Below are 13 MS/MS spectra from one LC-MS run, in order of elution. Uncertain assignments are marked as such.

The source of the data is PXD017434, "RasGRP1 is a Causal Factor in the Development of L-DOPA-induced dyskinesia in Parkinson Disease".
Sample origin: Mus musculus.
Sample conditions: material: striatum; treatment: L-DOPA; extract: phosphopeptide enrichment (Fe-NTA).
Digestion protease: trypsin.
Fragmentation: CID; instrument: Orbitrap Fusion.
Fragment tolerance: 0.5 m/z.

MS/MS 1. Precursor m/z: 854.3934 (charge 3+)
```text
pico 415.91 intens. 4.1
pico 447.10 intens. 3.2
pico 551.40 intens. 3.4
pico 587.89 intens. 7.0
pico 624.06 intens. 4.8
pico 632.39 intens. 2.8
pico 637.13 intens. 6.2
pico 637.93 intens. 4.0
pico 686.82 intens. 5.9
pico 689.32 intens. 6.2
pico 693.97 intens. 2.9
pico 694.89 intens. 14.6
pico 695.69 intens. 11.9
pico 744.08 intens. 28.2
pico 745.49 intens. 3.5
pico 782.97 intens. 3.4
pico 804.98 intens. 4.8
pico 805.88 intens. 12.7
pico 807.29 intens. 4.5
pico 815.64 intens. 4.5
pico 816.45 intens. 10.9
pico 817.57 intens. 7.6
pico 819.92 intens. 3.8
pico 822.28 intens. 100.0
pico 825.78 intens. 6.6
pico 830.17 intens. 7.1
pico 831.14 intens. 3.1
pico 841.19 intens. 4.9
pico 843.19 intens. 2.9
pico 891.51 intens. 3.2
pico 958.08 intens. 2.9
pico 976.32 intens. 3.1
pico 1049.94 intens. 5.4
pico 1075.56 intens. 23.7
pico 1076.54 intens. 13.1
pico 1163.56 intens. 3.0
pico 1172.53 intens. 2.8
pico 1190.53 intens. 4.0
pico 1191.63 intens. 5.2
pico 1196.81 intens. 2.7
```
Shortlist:
1. (+229.16)-ALHHAAS(+79.97)C(+57.02)DVDPSSGDSVSLAR (confidence 90%)
Assigned peaks: 415.91 b6++, 551.40 b3, 587.89 b9-H3PO4++, 632.39 y6, 694.89 b11-H3PO4++, 744.08 b11++, 782.97 y15++, 891.51 y9, 1075.56 y11, 1076.54 y11 13C, 1190.53 y12

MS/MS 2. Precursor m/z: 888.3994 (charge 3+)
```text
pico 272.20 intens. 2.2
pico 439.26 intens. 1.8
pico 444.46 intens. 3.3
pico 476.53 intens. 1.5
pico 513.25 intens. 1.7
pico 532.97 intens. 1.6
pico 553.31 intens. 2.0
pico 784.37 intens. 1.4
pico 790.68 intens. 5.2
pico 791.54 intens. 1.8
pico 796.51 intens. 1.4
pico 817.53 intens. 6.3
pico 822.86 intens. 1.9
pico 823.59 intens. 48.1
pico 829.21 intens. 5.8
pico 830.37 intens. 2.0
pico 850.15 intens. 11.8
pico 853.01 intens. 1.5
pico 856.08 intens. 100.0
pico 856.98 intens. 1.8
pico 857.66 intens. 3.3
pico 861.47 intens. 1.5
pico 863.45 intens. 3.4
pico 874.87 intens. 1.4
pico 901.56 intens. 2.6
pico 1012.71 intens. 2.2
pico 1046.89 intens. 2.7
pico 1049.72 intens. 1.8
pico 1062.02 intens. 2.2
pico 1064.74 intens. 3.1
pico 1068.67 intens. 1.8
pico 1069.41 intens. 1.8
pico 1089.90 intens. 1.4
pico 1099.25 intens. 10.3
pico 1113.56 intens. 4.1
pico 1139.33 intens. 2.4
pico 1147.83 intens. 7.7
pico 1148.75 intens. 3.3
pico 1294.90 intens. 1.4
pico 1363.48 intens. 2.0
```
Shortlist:
1. (+229.16)-VDHGAEIITQS(+79.97)PSRS(+79.97)SVAS(+79.97)PR (confidence 15%)
2. (+229.16)-VDHGAEIITQS(+79.97)PSRSS(+79.97)VAS(+79.97)PR (confidence 15%)
Assigned peaks for the leading candidate: 272.20 y2, 444.46 b2, 856.08 precursor-H3PO4+++, 863.45 y7, 1046.89 b8-H2O, 1064.74 b8

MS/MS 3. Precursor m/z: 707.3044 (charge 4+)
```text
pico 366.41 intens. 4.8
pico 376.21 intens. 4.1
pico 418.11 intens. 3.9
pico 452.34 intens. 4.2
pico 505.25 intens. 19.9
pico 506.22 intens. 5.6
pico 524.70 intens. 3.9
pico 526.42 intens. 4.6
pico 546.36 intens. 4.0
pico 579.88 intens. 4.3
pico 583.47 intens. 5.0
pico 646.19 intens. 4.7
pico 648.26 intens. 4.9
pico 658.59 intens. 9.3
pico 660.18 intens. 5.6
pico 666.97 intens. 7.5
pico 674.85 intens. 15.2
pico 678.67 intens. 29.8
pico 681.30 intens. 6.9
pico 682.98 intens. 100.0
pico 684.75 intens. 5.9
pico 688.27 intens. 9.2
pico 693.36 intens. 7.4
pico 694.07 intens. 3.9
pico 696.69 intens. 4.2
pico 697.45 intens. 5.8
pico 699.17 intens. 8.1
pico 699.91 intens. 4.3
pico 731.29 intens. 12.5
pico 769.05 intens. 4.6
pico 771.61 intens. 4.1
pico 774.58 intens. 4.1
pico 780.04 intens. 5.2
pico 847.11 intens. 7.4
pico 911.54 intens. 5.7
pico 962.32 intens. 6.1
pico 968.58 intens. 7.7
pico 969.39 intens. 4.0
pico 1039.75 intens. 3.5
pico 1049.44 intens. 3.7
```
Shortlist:
1. (+229.16)-QFPEC(+57.02)DS(+79.97)DEDEDFK(+229.16)QQDR (confidence 85%)
Assigned peaks: 418.11 y3, 505.25 b2, 506.22 b2 13C, 546.36 y4, 682.98 precursor-H3PO4++++, 731.29 b4, 962.32 b13++, 968.58 y13++

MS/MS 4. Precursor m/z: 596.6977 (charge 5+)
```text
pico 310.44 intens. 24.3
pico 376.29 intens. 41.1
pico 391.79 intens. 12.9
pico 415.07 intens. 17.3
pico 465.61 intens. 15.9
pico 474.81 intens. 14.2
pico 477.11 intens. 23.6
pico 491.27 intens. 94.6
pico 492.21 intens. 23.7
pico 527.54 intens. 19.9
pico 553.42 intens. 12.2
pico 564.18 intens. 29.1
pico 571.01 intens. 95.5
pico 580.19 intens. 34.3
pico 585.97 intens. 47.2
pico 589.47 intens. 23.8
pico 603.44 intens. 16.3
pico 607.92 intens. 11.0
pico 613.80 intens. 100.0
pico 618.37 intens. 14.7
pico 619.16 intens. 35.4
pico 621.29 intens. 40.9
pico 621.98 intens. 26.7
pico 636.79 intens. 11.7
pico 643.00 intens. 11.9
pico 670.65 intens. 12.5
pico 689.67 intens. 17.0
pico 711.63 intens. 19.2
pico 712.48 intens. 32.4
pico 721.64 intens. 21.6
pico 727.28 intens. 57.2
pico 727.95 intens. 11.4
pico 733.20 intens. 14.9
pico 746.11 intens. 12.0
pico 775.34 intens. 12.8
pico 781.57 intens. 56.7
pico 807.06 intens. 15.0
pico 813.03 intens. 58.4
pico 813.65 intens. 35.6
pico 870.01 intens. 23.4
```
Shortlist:
1. (+229.16)-QGFPDRES(+79.97)PVSDLTSTGLYQDK(+229.16) selected as M+1 (confidence 85%)
2. (+229.16)-QGFPDRESPVS(+79.97)DLTSTGLYQDK(+229.16) selected as M+1 (confidence 5%)
Assigned peaks for the leading candidate: 376.29 y1, 391.79 y4++, 415.07 b2, 465.61 b6++, 491.27 y2, 492.21 y2 13C, 571.01 y8++, 619.16 y3, 621.29 y9++, 813.03 b12++

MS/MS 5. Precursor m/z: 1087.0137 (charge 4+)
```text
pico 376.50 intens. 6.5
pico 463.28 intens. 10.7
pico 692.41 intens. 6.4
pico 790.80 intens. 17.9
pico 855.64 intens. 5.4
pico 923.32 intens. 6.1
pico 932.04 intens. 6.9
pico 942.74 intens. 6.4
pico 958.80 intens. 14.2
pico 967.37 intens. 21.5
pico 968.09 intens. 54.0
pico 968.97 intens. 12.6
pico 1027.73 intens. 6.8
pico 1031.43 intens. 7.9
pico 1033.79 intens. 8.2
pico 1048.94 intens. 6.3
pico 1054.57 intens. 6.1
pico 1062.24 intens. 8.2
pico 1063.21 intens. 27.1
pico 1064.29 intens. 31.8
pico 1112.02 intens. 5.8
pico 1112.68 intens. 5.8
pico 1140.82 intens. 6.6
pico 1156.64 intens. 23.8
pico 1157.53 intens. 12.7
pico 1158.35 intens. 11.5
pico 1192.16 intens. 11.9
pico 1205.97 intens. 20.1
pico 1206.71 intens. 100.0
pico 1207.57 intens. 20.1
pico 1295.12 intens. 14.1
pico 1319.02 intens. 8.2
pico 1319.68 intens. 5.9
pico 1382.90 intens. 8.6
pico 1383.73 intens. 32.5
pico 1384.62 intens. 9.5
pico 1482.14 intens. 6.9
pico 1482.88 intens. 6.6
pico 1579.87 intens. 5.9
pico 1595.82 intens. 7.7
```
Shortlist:
1. (+229.16)-YVSS(+79.97)DGTEK(+229.16)EEVTMQGMPQEPVNIEDGDNYSK(+229.16) selected as M+1 (confidence 25%)
2. (+229.16)-YVS(+79.97)SDGTEK(+229.16)EEVTMQGMPQEPVNIEDGDNYSK(+229.16) selected as M+1 (confidence 25%)
3. (+229.16)-Y(+79.97)VSSDGTEK(+229.16)EEVTMQGMPQEPVNIEDGDNYSK(+229.16) selected as M+1 (confidence 15%)
4. (+229.16)-YVSSDGT(+79.97)EK(+229.16)EEVTMQGMPQEPVNIEDGDNYSK(+229.16) selected as M+1 (confidence 15%)
Assigned peaks for the leading candidate: 376.50 y1, 463.28 y2, 692.41 y10++, 790.80 y12++, 855.64 y5, 932.04 b12++, 967.37 y15++, 1027.73 y7, 1063.21 b15-H3PO4++, 1112.02 b15++, 1140.82 b16++, 1156.64 y8, 1157.53 y8 13C, 1205.97 b18-H3PO4++ or b17++, 1319.02 b19++, 1382.90 b21-H3PO4++, 1383.73 y10, 1384.62 y10 13C, 1482.88 y11, 1579.87 y12

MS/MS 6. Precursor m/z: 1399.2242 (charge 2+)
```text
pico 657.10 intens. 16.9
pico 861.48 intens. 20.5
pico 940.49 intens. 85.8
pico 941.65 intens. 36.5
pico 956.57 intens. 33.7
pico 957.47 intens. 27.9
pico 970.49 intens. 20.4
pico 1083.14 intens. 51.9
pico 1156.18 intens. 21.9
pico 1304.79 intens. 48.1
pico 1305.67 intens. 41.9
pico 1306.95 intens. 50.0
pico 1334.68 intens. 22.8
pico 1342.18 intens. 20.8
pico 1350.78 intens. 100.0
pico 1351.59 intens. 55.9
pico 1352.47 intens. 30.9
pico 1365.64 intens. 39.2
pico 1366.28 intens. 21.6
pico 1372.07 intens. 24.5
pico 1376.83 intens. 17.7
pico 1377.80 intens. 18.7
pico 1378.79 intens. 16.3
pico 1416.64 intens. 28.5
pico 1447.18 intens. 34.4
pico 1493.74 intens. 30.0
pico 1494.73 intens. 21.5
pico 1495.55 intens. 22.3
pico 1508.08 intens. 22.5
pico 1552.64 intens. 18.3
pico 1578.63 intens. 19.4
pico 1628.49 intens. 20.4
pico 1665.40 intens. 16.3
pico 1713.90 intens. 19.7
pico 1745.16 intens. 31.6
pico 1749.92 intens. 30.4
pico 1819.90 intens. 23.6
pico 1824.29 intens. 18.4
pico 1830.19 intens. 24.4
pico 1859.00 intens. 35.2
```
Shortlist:
1. (+229.16)-SVATGPMT(+79.97)PQAAAPPAVPPVFPEVR selected as M+1 (confidence 30%)
2. (+229.16)-S(+79.97)VATGPMTPQAAAPPAVPPVFPEVR selected as M+1 (confidence 15%)
3. (+229.16)-IGDSVVRNSFMNGSWGAEERK(+229.16) (confidence 15%)
4. (+229.16)-SVAT(+79.97)GPMTPQAAAPPAVPPVFPEVR selected as M+1 (confidence 10%)
Assigned peaks for the leading candidate: 940.49 y8, 941.65 y8 13C, 956.57 b8-H3PO4, 1304.79 y12, 1305.67 y12 13C, 1350.78 b11, 1351.59 b11 13C, 1447.18 y14

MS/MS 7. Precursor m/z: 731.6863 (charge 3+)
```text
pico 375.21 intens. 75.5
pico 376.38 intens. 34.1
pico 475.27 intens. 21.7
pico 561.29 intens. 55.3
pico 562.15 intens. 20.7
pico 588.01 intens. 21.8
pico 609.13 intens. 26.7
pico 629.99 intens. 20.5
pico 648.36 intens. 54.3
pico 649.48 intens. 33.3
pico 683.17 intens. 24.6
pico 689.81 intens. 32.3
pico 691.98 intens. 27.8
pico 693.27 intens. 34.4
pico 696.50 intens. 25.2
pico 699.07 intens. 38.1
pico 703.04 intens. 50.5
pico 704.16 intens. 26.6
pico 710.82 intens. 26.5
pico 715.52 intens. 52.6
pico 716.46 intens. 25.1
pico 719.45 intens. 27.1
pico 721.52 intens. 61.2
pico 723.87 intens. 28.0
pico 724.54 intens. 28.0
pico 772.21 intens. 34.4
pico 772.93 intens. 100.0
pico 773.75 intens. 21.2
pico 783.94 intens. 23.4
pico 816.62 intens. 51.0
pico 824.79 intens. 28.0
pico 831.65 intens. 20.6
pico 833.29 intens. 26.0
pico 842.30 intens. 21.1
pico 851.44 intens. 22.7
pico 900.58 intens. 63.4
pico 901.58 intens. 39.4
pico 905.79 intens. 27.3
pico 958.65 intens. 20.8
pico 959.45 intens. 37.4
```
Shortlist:
1. (+229.16)-SSSSQGS(+79.97)LMEQISSVVTR selected as M+1 (confidence 25%)
2. (+229.16)-SSSS(+79.97)QGSLMEQISSVVTR selected as M+1 (confidence 15%)
3. (+229.16)-SSS(+79.97)SQGSLMEQISSVVTR selected as M+1 (confidence 15%)
4. (+229.16)-SS(+79.97)SSQGSLMEQISSVVTR selected as M+1 (confidence 15%)
Assigned peaks for the leading candidate: 375.21 y3, 561.29 y5, 562.15 y5 13C, 588.01 b9++, 648.36 y6, 699.07 precursor-H3PO4+++, 715.52 y12++, 723.87 b12-H3PO4++, 772.93 b12++, 816.62 b13++, 851.44 y15++, 900.58 b15-H2O++

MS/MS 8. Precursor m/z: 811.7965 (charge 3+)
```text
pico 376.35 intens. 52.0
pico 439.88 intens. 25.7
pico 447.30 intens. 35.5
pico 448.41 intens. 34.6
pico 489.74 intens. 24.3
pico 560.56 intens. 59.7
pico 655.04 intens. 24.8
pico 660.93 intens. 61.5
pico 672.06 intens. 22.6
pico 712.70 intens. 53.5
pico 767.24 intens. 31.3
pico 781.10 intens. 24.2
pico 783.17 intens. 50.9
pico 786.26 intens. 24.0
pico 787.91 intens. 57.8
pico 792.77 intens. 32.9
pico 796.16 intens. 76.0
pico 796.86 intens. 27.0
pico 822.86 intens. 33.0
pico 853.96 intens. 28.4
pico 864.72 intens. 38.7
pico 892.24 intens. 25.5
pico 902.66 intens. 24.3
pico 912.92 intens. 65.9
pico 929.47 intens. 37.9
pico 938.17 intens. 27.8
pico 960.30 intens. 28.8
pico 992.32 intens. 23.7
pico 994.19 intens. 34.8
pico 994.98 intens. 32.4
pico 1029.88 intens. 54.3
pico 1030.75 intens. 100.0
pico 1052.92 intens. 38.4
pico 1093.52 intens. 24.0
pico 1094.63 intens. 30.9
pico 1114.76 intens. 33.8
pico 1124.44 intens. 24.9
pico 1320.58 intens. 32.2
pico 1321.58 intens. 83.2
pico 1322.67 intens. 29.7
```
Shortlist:
1. (+229.16)-QPS(+79.97)ITTGVNIPIITELAK(+229.16) (confidence 30%)
2. (+229.16)-QPSIT(+79.97)TGVNIPIITELAK(+229.16) (confidence 25%)
3. (+229.16)-QPSITT(+79.97)GVNIPIITELAK(+229.16) (confidence 20%)
Assigned peaks for the leading candidate: 376.35 y1, 447.30 y2, 560.56 y3, 660.93 b10++, 822.86 b13++, 994.19 b16++, 1029.88 b17++, 1093.52 b8, 1320.58 b10

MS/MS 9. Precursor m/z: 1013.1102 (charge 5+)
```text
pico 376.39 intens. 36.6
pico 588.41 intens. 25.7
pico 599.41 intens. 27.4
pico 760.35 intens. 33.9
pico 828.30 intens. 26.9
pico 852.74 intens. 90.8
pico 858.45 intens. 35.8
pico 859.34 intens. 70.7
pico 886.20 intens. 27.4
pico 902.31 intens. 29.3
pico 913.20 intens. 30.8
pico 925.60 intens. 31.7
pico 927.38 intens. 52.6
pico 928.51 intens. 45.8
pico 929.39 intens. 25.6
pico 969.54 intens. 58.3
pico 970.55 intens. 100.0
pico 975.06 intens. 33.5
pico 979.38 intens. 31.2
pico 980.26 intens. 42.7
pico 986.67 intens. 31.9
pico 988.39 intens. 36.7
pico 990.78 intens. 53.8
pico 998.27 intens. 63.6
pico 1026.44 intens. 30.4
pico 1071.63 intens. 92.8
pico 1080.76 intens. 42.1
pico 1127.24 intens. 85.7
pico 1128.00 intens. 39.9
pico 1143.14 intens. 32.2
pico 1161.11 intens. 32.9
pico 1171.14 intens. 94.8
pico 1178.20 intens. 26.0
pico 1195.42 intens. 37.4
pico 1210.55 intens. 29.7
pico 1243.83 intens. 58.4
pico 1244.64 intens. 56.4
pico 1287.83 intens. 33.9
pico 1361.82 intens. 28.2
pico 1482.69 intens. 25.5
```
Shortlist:
1. (+229.16)-TQEPAEPQK(+229.16)DELLGFTDQSFSPEDAESLSVLSVVS(+79.97)PDTAK(+229.16) selected as M+2 (confidence 85%)
Assigned peaks: 376.39 y1, 588.41 b3, 760.35 y5, 913.20 b12++, 927.38 y6, 969.54 b13++, 998.27 b14++, 1026.44 y7, 1071.63 b15++, 1127.24 y19++, 1243.83 b18++ or y21++, 1287.83 y22++

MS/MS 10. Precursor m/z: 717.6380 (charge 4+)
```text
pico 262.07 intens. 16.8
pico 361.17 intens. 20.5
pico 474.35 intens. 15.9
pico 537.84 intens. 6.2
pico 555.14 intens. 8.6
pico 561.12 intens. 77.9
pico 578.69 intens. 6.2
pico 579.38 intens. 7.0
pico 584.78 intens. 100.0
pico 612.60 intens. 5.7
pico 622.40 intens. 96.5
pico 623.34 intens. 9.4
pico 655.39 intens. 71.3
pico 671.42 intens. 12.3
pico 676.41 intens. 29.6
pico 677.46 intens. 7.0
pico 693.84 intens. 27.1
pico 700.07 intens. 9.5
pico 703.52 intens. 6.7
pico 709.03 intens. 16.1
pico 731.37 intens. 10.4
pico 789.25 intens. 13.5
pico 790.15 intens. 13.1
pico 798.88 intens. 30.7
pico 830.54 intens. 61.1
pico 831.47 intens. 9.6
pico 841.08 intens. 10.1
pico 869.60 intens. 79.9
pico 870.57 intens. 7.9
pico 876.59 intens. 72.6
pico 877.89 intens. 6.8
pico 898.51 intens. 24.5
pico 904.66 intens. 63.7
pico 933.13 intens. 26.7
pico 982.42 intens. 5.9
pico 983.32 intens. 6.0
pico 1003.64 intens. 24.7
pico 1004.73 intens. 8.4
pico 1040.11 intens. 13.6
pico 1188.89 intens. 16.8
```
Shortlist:
1. (+229.16)-K(+229.16)T(+79.97)PESFLGPNAALVDLDSLVSR (confidence 50%)
2. (+229.16)-K(+229.16)TPES(+79.97)FLGPNAALVDLDSLVSR (confidence 45%)
Assigned peaks for the leading candidate: 262.07 y2, 361.17 y3, 474.35 y4, 561.12 y5, 622.40 b7-H3PO4++, 671.42 b7++, 676.41 y6, 677.46 y6 13C, 700.07 b8++, 789.25 y7, 841.08 b11++, 876.59 b12++, 904.66 y8, 933.13 b13++, 982.42 b14++, 1003.64 y9, 1004.73 y9 13C, 1040.11 b15++, 1188.89 b18-H2O++

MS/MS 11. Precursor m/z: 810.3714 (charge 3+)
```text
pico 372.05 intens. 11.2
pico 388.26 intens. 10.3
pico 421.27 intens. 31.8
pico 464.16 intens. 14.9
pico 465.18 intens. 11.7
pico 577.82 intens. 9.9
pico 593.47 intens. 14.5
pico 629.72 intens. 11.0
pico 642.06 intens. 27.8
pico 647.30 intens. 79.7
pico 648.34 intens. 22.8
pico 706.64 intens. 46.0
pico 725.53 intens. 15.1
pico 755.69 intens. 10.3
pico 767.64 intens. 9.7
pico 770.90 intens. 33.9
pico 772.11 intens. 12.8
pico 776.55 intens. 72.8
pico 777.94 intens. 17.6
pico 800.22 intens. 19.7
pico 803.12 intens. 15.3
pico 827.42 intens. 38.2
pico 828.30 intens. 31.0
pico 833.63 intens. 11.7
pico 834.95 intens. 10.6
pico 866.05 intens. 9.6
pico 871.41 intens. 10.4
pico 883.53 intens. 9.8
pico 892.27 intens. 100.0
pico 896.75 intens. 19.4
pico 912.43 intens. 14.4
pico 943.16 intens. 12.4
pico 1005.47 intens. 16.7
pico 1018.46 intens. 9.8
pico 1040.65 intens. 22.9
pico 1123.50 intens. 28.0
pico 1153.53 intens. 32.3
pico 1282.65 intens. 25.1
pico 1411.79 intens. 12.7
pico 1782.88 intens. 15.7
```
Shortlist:
1. (+229.16)-ASSPPY(+79.97)GALEEELEPEPSAF (confidence 45%)
2. (+229.16)-ASS(+79.97)PPYGALEEELEPEPSAF (confidence 45%)
Assigned peaks for the leading candidate: 388.26 b2, 421.27 y4, 642.06 b10++, 647.30 y6, 648.34 y6 13C, 706.64 b11++, 770.90 b12++, 776.55 y7, 827.42 b13++, 871.41 y8-H2O, 892.27 b14++, 912.43 b6, 1018.46 y9, 1040.65 b8, 1123.50 b19-H2O++, 1153.53 b9, 1282.65 b10, 1411.79 b11, 1782.88 b14

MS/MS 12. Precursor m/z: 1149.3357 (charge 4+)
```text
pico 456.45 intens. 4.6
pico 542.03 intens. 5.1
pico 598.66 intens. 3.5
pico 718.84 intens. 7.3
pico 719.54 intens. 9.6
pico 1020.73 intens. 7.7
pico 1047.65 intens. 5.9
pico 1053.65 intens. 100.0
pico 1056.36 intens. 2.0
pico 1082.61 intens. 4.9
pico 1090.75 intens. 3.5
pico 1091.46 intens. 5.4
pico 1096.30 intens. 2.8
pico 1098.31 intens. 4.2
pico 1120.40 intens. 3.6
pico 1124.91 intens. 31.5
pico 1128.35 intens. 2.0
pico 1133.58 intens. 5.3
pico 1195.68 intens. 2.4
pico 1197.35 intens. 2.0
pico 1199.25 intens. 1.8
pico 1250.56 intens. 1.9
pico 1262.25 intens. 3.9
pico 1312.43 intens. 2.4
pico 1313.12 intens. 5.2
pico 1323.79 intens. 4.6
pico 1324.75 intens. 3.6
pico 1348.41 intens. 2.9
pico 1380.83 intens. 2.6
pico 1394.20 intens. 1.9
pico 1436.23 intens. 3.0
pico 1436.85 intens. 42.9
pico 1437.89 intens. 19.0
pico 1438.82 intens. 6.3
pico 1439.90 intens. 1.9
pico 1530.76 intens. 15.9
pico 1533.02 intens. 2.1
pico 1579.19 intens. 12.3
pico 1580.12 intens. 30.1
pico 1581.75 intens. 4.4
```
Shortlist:
1. (+229.16)-IIPTLEEGLQLPS(+79.97)PTATSQLPLESDAVEC(+57.02)LNYQHYK(+229.16) selected as M+1 (confidence 45%)
2. (+229.16)-IIPTLEEGLQLPSPT(+79.97)ATSQLPLESDAVEC(+57.02)LNYQHYK(+229.16) selected as M+1 (confidence 10%)
3. (+229.16)-IIPTLEEGLQLPSPTATSQLPLESDAVEC(+57.02)LNYQHY(+79.97)K(+229.16) selected as M+1 (confidence 10%)
4. (+229.16)-IIPTLEEGLQLPSPTATSQLPLESDAVEC(+57.02)LNY(+79.97)QHYK(+229.16) selected as M+1 (confidence 10%)
Assigned peaks for the leading candidate: 456.45 b2, 1053.65 y25+++, 1082.61 b8, 1098.31 y16++, 1124.91 precursor-H3PO4++++, 1195.68 b9, 1262.25 y19++, 1323.79 b10, 1324.75 b10 13C, 1348.41 y21++, 1436.85 b11, 1437.89 b11 13C, 1530.76 y24++, 1579.19 y25++

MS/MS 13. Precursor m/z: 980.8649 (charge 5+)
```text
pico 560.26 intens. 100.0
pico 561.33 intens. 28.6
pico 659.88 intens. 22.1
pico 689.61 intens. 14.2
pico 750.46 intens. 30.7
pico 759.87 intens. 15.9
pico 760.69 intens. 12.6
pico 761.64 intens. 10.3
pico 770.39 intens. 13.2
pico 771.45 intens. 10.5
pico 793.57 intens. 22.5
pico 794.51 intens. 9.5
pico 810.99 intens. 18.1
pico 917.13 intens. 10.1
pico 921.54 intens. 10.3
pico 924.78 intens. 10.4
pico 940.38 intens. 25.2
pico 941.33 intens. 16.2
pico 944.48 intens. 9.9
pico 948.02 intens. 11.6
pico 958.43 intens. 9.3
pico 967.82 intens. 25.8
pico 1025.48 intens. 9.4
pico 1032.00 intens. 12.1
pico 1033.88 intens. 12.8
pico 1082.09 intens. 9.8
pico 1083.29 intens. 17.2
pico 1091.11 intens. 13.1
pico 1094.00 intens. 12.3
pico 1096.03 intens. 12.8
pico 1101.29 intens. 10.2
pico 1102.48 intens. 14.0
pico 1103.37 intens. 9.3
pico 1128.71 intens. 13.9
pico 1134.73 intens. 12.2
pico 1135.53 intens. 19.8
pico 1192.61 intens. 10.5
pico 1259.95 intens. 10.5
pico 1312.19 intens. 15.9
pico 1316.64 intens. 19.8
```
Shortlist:
1. (+229.16)-FAMDVPVSELAETDENSDPQIIS(+79.97)PYENVPSSSFFSAEPSK(+229.16) selected as M+1 (confidence 35%)
2. (+229.16)-FAMDVPVSELAETDENS(+79.97)DPQIISPYENVPSSSFFSAEPSK(+229.16) selected as M+1 (confidence 5%)
3. (+229.16)-FAMDVPVSELAETDENSDPQIISPY(+79.97)ENVPSSSFFSAEPSK(+229.16) selected as M+1 (confidence 5%)
Assigned peaks for the leading candidate: 560.26 y3, 561.33 y3 13C, 689.61 y4, 750.46 y12++, 793.57 b5, 794.51 b5 13C, 1259.95 b21++, 1316.64 b22++